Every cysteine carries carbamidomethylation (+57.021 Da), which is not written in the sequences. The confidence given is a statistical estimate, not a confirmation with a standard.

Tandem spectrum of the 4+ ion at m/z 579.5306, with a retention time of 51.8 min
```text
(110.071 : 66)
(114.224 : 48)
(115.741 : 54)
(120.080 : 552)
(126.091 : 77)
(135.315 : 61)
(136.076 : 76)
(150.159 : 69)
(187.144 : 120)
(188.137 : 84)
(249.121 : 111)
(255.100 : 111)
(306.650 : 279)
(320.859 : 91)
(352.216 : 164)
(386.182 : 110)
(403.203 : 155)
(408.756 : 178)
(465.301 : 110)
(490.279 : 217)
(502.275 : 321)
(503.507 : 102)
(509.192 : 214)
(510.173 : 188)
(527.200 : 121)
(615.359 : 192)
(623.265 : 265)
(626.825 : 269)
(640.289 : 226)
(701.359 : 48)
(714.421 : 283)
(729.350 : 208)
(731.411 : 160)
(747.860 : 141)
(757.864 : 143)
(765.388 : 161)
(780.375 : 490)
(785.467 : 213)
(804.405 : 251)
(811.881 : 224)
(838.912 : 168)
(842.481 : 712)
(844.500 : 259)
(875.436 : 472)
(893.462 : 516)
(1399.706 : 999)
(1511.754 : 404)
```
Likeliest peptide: QM(ox)HNIFEFGTDHGAVLVNNR [99%]
Chemical formula: C100H151N31O31S | Error: +0.9 ppm | Bonds covered: 11 of 19 | Protein's organism: Staphylococcus aureus | Precursor neutral mass: 2314.093 Da
Peak identities:
ion	m/z
immonium H	110.07
immonium F	120.08
b4-H2O++	255.10
y3-NH3	386.18
y3	403.20
y9++	490.28
y4	502.28
b4-H2O	509.19
b4-NH3	510.17
b4	527.20
y5	615.36
b5-NH3	623.27
y12++	626.83
b5	640.29
y6	714.42
y7	785.47
y8	842.48
y13	1399.71

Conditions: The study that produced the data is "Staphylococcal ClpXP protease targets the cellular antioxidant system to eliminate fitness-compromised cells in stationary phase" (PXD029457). Derived from Staphylococcus aureus. The study asks how Staphylococcus aureus maintains population fitness in stationary phase after growth with excess glucose, proposing that acetate-induced protein damage triggers ClpXP-dependent cell death by degrading antioxidant capacity. Proteomes of a clpP mutant and wild type were compared in stationary phase, with three biological replicates per group. Enzyme: trypsin. Instrument for these spectra: Orbitrap Fusion Lumos.